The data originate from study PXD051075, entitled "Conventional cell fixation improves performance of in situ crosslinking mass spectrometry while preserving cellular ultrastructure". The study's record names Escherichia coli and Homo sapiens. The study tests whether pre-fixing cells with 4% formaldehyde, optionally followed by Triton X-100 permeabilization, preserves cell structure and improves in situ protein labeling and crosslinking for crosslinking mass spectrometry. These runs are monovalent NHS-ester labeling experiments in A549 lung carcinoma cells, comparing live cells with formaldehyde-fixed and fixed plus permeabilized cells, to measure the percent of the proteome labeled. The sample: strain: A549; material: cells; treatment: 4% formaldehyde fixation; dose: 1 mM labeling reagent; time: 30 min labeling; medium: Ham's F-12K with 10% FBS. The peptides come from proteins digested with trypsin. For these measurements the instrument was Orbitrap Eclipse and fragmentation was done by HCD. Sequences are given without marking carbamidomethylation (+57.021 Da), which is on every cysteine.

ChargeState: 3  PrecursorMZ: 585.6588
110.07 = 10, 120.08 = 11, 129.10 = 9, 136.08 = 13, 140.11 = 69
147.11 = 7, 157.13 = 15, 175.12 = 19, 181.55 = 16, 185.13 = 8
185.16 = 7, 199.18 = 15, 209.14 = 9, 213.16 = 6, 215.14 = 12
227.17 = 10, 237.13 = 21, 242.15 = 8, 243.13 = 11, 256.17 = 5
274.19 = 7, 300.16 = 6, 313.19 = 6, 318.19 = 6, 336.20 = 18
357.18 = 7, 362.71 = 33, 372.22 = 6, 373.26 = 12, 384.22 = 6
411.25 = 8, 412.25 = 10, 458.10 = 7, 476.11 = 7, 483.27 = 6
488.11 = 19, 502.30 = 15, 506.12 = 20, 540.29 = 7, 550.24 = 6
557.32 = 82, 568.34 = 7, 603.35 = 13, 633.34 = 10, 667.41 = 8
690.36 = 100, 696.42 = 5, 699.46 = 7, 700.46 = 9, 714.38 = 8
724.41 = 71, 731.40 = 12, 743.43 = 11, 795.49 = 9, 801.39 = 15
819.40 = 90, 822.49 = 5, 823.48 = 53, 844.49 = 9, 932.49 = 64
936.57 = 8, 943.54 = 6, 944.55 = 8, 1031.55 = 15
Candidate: HVVFGK(prop)VLEGMEVVR - 90%
Calculated monoisotopic mass: 1753.9549 Da; Intensity explained: 60%; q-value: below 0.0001; Protein match: Peptidyl-prolyl cis-trans isomerase B (PPIB, P23284); Organism: Homo sapiens; Order not shown by the fragments: H1-V2
Fragment assignments: 110.07: Imm-H, 120.08: Imm-F, 175.12: y1+, 185.16: internal VL-CO, 209.14: a2+, 213.16: internal VL, 215.14: internal LE-CO, 237.13: b2+, 242.15: internal GK(prop), 243.13: internal LE, 274.19: y2+, 300.16: internal LEG, 318.19: b3-H2O+, 336.20: b3+, 362.71: b6++, 373.26: y3+, 412.25: b7++, 483.27: b4+, 502.30: y4+, 540.29: b5+, 633.34: y5+, 690.36: y6+, 696.42: a6+, 724.41: b6+, 795.49: a7+, 801.39: y7-H2O+, 819.40: y7+, 823.48: b7+, 932.49: y8+, 936.57: b8+, 1031.55: y9+